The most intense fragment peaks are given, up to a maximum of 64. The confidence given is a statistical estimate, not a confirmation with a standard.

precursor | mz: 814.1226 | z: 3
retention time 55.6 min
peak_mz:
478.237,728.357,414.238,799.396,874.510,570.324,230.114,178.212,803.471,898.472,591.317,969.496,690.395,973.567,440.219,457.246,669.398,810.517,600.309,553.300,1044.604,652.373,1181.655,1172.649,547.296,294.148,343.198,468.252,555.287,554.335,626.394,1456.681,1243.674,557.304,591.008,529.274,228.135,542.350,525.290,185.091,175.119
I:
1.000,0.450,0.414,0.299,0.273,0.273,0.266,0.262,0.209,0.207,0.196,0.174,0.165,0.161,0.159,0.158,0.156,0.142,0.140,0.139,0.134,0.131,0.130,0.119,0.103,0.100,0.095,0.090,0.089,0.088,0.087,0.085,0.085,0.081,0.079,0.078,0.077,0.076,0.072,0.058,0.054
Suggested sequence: SAALNIVPTTTGAAQAVALVIPSM(+15.99)K
Conf.: 99%
Calculated monoisotopic mass: 2439.3407 Da
Intensity explained: 60%
Cleavages seen: 14 of 24
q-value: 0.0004
From protein: Uncharacterized protein (I4F81_009581, A0ACC3CAQ7)
Position in protein: 275-299
Stretches of unproven order: S1-A3, P8-A14, P22-S23, M24-K25
Ions assigned: 185.091 internal PS; 228.135 internal LN; 230.114 b3; 294.148 y2; 343.198 b4; 414.238 y4-CH4SO; 440.219 b5-NH3; 457.246 b5; 478.237 y4; 553.300 b6-NH3; 570.324 b6; 591.317 y5; 652.373 b7-NH3; 669.398 b7; 690.395 y6; 803.471 y7; 874.510 y8; 973.567 y9; 1044.604 y10; 1172.649 y11

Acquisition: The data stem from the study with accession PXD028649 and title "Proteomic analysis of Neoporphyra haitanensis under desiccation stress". The sample was sourced from Pyropia haitanensis. Experimental condition: material: thalli; treatment: hydrated (control). Digestion of the proteins employed trypsin. The instrument was Orbitrap Fusion Lumos, and the fragmentation method was HCD.